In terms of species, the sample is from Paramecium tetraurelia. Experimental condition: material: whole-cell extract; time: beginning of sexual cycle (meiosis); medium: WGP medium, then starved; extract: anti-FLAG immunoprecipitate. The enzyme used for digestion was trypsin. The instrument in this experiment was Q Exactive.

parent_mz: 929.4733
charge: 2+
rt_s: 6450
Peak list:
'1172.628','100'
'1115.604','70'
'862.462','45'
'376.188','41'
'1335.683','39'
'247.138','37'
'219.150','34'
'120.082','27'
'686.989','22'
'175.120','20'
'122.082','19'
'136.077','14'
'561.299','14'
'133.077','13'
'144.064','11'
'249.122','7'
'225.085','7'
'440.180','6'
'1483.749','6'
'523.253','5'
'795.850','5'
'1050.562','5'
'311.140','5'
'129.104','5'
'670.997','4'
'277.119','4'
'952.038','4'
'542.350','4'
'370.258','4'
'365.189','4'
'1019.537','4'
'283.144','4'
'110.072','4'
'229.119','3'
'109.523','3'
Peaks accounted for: 175.12 -> y1 +R, 561.30 -> y5, 862.46 -> y8 +STL, 1115.60 -> y11 +PGV, 1172.63 -> y12 +G, 1335.68 -> y13 +Y, 376.19 -> b3 +FVE, 523.25 -> b4 +F, 219.15 -> a2, 229.12 -> int. VE, 249.12 -> int. EF-CO, 277.12 -> int. EF, 283.14 -> int. FY-CO, 311.14 -> int. FY, 440.18 -> int. EFY, 120.08 -> Imm-F, 136.08 -> Imm-Y
Candidate peptides:
- FVEFYGPGVSTLSLADR | 90%
Modifications: none
Molecular formula: C86H128N20O26
Backbone bonds with an ion: 7 of 16
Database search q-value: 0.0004
Precursor neutral mass: 1856.932 Da